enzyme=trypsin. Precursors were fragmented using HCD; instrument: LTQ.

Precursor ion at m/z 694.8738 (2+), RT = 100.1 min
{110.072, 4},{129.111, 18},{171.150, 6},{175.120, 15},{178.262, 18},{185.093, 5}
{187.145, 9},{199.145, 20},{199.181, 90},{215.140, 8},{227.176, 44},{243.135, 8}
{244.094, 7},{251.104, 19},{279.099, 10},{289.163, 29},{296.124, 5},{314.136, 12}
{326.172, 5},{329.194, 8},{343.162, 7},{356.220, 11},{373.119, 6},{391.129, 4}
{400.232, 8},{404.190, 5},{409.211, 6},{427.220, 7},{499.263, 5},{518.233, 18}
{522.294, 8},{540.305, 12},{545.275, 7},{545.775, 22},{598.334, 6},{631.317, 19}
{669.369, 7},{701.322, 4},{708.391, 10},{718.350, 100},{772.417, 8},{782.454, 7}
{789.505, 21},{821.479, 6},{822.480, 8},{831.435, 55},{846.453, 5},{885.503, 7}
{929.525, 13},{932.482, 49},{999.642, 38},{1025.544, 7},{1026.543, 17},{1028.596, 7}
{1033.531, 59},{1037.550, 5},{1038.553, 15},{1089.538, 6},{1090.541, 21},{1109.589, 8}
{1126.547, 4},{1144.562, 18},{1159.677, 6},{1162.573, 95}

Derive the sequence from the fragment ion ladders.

For the precursor at m/z 694.8738 in charge state 2+, the neutral mass is 1387.733 Da.

Beginning at water plus a proton (19.018), read the y ions from the C-terminus:
y1 175.120: +156.102 = R
y2 289.163: +114.043 = N
y3 404.190: +115.027 = D
y4 518.233: +114.043 = N
y5 631.317: +113.084 = L/I
y6 718.350: +87.033 = S
y7 831.435: +113.085 = L/I
y8 932.482: +101.047 = T
y9 1033.531: +101.049 = T
y10 1162.573: +129.042 = E
From the end of the y ladder to the whole peptide (MH+): 226.17 = tentatively L/I + L/I

The b ladder begins at 1.007 (a proton) and is read from the N-terminus:
b2 227.176: +226.169 = tentatively L/I + L/I
b3 356.220: +129.044 = E

So far the sequence reads [gap 226.169]ETTLSLNDNR, with masses in place of the unread parts. L is written for L/I.

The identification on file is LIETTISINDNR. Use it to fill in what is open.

The gap of 226.169 is LI, calculated 226.168.
Calculated mass 1387.731 Da; observed 1387.733 Da.

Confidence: 0.99
Peak assignments: 175.120 is y_1, 289.163 is y_2, 404.190 is y_3, 518.233 is y_4, 631.317 is y_5, 718.350 is y_6, 831.435 is y_7, 932.482 is y_8, 1033.531 is y_9, 1162.573 is y_10, 227.176 is b_2, 356.220 is b_3, 701.322 is y_6-NH3, 1144.562 is y_10-H2O, 540.305 is b_5-H2O, 199.181 is a_2, 187.145 is TI-CO internal, 215.140 is TI internal, 243.135 is IE internal, 343.162 is IND internal